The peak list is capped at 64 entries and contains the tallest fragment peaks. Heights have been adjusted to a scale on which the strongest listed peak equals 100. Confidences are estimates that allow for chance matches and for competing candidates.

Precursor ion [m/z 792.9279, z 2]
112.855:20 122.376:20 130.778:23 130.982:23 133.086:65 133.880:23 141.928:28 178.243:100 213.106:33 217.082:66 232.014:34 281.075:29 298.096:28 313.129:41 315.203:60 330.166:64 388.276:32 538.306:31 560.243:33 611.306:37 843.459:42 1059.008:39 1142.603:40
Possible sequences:
1. SELIDAIAASADIPKA (0.90)
Molecular formula: C69H117N17O25 | Mass error: +0.4 ppm | Share of listed intensity explained: 34% | Bond coverage: 5 of 15 | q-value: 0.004 | Specificity: one end was not made by the enzyme | Residues whose order the peaks leave open: S1-E2, D5-I7, A8-I13, P14-A16
Assignments:
315.203 y3
843.459 y9
1142.603 y12
217.082 b2
330.166 b3
611.306 b6-H2O

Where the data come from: Enzymatic digestion was performed using trypsin.